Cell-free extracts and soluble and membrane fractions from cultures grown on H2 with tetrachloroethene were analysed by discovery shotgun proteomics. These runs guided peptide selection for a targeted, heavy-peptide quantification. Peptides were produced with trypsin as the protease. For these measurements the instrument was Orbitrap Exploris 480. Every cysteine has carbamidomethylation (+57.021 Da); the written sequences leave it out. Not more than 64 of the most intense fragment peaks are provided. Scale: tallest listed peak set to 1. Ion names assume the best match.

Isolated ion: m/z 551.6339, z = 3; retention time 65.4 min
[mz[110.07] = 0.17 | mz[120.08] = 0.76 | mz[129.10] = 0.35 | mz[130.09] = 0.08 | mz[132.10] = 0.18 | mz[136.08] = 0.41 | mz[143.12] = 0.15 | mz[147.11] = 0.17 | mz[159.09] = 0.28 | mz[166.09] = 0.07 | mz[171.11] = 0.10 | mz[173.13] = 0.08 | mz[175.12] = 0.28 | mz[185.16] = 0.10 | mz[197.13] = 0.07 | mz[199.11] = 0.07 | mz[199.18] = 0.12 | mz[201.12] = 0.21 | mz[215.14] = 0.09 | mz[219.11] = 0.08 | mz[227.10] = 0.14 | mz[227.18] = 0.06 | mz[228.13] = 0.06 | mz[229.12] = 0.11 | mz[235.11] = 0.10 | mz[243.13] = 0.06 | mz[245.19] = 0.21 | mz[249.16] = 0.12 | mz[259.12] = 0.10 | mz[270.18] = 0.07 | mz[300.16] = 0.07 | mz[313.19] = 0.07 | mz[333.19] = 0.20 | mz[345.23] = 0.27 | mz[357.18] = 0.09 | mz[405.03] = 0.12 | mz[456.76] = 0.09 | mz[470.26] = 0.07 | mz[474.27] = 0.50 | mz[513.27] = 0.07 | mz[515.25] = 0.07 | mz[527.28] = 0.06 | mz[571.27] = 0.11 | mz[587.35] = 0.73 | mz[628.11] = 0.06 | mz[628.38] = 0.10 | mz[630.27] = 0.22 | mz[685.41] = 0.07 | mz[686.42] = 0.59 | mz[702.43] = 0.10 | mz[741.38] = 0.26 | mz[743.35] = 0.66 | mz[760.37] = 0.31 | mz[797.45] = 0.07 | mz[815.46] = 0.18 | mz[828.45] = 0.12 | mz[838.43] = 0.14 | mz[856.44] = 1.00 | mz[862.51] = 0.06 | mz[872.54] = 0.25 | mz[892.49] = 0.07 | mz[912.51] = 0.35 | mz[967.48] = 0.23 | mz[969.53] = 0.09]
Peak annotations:
y1 175.12
y3 345.23
y4 474.27
y5 587.35
y6 686.42
y7 815.46
y8 912.51
y8^2+ 456.76
b2 171.11
b3 270.18
b5 470.26
b6 527.28
b8 741.38
b9 838.43
b10 967.48
y7-H2O 797.45
a2 143.12
int GVA 228.13
int VAE 300.16
int GVAE 357.18
Proposed sequence: IGVAEGVDPEVIEGLR, confident
Modifications: none
Calculated monoisotopic mass: 1651.8781 Da
Precursor error: +1.1 ppm
Matched intensity: 36%
Backbone bonds with an ion: 11 of 15
Stretches of unproven order: I1-G2, A4-E5, V7-D8, G14-L15